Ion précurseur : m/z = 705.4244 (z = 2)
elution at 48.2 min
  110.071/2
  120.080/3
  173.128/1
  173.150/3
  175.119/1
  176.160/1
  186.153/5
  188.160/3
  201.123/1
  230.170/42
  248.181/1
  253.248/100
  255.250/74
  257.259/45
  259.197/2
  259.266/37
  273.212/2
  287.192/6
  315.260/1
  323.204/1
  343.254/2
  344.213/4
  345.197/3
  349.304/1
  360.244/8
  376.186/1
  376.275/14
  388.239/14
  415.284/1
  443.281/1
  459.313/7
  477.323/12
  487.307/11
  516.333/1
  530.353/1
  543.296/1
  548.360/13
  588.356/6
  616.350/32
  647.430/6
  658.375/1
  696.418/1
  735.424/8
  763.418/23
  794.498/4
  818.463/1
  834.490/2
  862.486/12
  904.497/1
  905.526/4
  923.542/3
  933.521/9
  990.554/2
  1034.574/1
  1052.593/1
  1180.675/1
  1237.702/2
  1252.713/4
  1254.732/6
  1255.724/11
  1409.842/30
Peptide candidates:
1. [TMT6plex]-GTVEFVATK[TMT6plex]: 0.99
PTMs: a TMT 6/10/11-plex tag on the N-terminus and a TMT 6/10/11-plex tag on K9
Elemental formula: C59[13C]8H110N12[15N]2O18
Precursor mass error: +0.8 ppm
Matched intensity: 46%
Protein match: Protein transport protein Sec24-like At4g32640 (KIW84_066222, A0A9D4WF72)
Residues: 478-486
Protein's organism: Pisum sativum
Precursor neutral mass: 1408.834 Da
Residues the ladder does not order: none
Fragment ions:
m/z 376.275: y1
m/z 477.323: y2
m/z 548.360: y3
m/z 647.430: y4
m/z 794.498: y5
m/z 923.542: y6
m/z 287.192: b1
m/z 388.239: b2
m/z 487.307: b3
m/z 616.350: b4
m/z 763.418: b5
m/z 862.486: b6
m/z 933.521: b7
m/z 1034.574: b8
m/z 530.353: y3-H2O
m/z 905.526: y6-H2O
m/z 259.197: a1
m/z 360.244: a2
m/z 459.313: a3
m/z 588.356: a4
m/z 735.424: a5
m/z 834.490: a6
m/z 696.418: p-H2O^2
m/z 1409.842: p
m/z 376.186: int. VEF
m/z 120.080: imm F
m/z 230.170: cleaved tag

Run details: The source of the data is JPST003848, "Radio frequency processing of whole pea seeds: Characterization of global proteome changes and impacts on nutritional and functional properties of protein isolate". The sample material stems from Lathyrus oleraceus subsp. oleraceus. Experimental condition: material: seed protein isolate. Cleaved with trypsin. The instrument used was Q Exactive.